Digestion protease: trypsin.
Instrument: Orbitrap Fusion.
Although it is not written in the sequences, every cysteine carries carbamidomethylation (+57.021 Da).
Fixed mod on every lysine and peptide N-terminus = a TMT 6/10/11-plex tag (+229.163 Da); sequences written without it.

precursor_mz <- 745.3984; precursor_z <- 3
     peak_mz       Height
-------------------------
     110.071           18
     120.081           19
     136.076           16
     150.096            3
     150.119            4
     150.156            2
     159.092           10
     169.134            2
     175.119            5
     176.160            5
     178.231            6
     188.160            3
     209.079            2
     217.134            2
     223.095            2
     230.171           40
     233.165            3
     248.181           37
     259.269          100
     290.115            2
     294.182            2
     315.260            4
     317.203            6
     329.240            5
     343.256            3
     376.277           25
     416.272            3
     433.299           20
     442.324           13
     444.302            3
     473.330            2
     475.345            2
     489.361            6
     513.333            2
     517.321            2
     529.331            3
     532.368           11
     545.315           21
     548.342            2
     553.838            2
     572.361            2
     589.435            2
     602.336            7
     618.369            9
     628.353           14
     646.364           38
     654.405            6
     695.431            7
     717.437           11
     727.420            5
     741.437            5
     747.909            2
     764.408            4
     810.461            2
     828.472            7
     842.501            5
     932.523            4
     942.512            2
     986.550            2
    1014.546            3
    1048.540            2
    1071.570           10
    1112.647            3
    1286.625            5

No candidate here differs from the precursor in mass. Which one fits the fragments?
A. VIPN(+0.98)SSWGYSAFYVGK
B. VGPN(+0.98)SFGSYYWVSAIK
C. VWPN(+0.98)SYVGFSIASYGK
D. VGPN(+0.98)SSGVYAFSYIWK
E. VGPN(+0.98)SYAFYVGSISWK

A, VIPN(+0.98)SSWGYSAFYVGK. Per candidate, the matched b and y ions number 12 for A, 3 for B, 3 for C, 2 for D and 2 for E.

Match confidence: very likely, 95%
Identified fragments:
230.171 tag ion
376.277 y1
433.299 y2
120.081 imm F
136.076 imm Y
442.324 b2
532.368 y3
1071.570 b8
159.092 imm W
695.431 y4
828.472 b6
654.405 b4
741.437 b5
329.240 b1
842.501 y5
416.272 y2-NH3
1014.546 b7
810.461 b6-H2O
986.550 a7